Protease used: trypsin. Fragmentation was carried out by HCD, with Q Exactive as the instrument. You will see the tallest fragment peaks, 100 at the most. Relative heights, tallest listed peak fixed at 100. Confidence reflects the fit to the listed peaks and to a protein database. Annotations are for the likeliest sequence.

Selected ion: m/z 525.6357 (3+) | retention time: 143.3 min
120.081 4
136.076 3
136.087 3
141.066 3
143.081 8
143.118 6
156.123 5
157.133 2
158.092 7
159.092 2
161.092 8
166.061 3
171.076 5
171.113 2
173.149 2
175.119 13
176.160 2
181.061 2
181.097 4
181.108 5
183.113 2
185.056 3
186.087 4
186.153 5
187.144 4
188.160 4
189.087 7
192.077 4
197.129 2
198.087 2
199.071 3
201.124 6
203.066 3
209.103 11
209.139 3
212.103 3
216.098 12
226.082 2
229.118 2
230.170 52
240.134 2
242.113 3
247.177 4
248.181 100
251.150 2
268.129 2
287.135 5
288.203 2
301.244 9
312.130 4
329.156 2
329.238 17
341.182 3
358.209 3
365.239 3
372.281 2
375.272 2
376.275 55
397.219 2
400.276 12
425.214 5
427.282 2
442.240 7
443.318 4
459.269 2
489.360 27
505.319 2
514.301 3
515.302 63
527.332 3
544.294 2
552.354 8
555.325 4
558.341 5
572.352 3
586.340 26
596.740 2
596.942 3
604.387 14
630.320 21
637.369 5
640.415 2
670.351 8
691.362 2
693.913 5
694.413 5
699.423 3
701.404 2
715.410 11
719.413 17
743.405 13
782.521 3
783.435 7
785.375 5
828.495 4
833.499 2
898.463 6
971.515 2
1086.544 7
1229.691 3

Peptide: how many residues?
The peptide has 12 residues.

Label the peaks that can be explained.
y1 at 376.275, y2 at 489.360, y3 at 604.387, y4 at 719.413, y9 2+ at 637.369, y10 2+ at 693.913, b2 at 189.087, b6 at 630.320, b7 at 743.405, b9 at 971.515, b10 at 1086.544, y4-H2O at 701.404, b2-H2O at 171.076, b4-H2O at 341.182, a2 at 161.092, a7 at 715.410, internal GRD at 329.156, internal IGRD at 442.240, intact tag at 230.170, y10 2+ M+1 at 694.413

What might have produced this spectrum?
- STIGRDLIDDLK(tmt), secure, 99%

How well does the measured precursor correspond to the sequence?
The calculated m/z comes out at 525.6366, for an error of -1.6 ppm.

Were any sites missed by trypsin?
1 missed, following R5.

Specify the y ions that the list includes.
y1, y2, y3, y4, y9 and y10.